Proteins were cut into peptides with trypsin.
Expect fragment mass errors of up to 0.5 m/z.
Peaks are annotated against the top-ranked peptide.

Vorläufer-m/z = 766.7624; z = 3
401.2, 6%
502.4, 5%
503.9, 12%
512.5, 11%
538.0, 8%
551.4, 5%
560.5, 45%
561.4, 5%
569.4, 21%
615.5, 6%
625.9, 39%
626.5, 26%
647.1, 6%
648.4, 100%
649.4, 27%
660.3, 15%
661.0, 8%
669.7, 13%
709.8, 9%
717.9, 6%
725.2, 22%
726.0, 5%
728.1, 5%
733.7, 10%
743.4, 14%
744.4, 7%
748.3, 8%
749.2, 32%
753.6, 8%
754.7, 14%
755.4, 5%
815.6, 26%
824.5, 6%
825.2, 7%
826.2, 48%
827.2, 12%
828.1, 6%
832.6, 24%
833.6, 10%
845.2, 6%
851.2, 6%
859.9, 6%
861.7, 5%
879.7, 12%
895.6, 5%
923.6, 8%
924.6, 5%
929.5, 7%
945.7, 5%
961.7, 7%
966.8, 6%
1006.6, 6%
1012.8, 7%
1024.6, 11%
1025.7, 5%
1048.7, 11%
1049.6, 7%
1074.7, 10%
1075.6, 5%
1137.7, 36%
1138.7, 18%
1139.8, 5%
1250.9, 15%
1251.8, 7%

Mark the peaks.
- y4, 551.4
- y5, 648.4
- y7, 832.6
- y8, 961.7
- y9, 1048.7
- b7, 824.5
- b8, 923.6
- b9, 1024.6
- b10, 1137.7
- b10++, 569.4
- b11, 1250.9
- b11++, 625.9
- b12++, 669.7
- b15++, 826.2
- b18++, 1012.8
- y7-NH3, 815.6
- b9-H2O, 1006.6
- b10-H2O++, 560.5
- b13-H2O++, 725.2
- a8, 895.6
- y5 iso1, 649.4
- y7 iso1, 833.6
- b8 iso1, 924.6
- b9 iso1, 1025.7
- y9 iso1, 1049.6
- b10 iso1, 1138.7
- b11 iso1, 1251.8

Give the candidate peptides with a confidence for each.
(pyro)-QLTNLDRVTILSEALPYLQK
Reliability: almost certain

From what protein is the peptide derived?
acetylglutamate kinase (CHLRE_01g015000v5, A8HPI1), residues 57 to 76.

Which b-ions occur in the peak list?
b7, b8, b9, b10, b11, b12, b15 and b18.

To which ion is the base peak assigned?
At m/z 648.4 the ion is y5, which denotes the last 5 residues (PYLQK), charge 1+.